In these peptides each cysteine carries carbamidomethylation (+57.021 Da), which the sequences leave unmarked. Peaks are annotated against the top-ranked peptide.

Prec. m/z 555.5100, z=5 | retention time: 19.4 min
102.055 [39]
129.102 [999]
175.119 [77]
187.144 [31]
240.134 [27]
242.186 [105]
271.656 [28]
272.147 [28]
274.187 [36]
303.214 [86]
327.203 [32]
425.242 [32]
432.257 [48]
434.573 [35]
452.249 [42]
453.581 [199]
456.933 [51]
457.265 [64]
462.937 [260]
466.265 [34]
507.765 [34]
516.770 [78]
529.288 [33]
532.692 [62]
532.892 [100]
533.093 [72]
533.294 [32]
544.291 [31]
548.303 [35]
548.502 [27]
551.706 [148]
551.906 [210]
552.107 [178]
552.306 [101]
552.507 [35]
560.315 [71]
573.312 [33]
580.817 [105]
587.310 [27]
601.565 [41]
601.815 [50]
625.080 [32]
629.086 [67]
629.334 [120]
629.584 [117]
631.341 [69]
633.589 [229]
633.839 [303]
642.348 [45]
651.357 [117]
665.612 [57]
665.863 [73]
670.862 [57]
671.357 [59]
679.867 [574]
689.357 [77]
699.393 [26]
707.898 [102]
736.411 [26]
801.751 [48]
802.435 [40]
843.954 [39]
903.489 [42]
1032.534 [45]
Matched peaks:
* 175.119 = y1 +R
* 303.214 = y2 +K
* 432.257 = y3 +E
* 560.315 = y4 +Q
* 689.357 = y5 +E
* 802.435 = y6 +I
* 903.489 = y7 +T
* 452.249 = y7^2
* 1032.534 = y8 +E
* 516.770 = y8^2
* 580.817 = y9^2 +K
* 631.341 = y10^2 +T
* 679.867 = y11^2 +P
* 453.581 = y11^3
* 736.411 = y12^2 +L
* 843.954 = y14^2 +NT
* 801.751 = y20^3
* 532.692 = y22^5 +KK
* 242.186 = b2 +LK
* 651.357 = b11^2
* 434.573 = b11^3
* 707.898 = b12^2 +L
* 271.656 = y4-18^2
* 272.147 = y4-17^2
* 507.765 = y8-18^2
* 670.862 = y11-18^2
* 642.348 = b11-18^2
* 551.706 = precursor-18^5
* 551.906 = precursor-17^5
* 327.203 = internal PTK
* 102.055 = E immonium
* 532.892 = y22^5 iso1
* 533.093 = y22^5 iso2
* 533.294 = y22^5 iso3
* 552.107 = precursor-17^5 iso1
* 552.306 = precursor-17^5 iso2
* 552.507 = precursor-17^5 iso3
Interpretation: LKKTETQEKNTLPTKETIEQEKR selected as M+1
Estimated confidence: 90%
Alternative assignments: none
Molecular formula: C118H206N34O42
Taxon: Homo sapiens
Neutral mass: 2772.514 Da (M+1 peak)

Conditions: Sampled organism(s): Homo sapiens. Experimental condition: strain: K562; material: cytoplasmic fraction; extract: total protein; method: nanoLC-MS/MS Q Exactive Plus, data-dependent. The digest was prepared with trypsin. Precursors were fragmented using HCD.